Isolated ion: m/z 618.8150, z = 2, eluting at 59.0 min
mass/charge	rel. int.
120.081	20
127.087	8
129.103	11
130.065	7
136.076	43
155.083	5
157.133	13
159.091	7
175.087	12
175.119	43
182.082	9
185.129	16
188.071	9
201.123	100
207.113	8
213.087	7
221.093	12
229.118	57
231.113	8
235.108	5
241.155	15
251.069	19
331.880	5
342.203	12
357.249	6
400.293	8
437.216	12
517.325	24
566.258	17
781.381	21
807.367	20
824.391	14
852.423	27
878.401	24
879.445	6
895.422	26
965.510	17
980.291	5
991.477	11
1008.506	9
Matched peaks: [(175.119, "y1 +R"), (437.216, "y3 +FD"), (566.258, "y4 +E"), (824.391, "y6 +SK(carb)"), (895.422, "y7 +A"), (1008.506, "y8 +L"), (229.118, "b2 +DI"), (342.203, "b3 +L"), (807.367, "y6-NH3"), (878.401, "y7-NH3"), (991.477, "y8-NH3"), (201.123, "a2"), (157.133, "int(LA-CO)"), (185.129, "int(LA)"), (120.081, "F immonium")]
Candidates:
1) DILASK(carb)EFDR	strong, 90%
PTMs: carbamylation on K6
Formula: C53H85N15O19
Explained intensity: 57%
Bonds covered: 6 of 9
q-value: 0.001
Species: Salpingoeca rosetta
Observed mass: 1235.615 Da

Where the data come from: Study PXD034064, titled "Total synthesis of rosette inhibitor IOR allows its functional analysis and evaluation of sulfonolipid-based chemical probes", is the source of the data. Digestion protease: trypsin.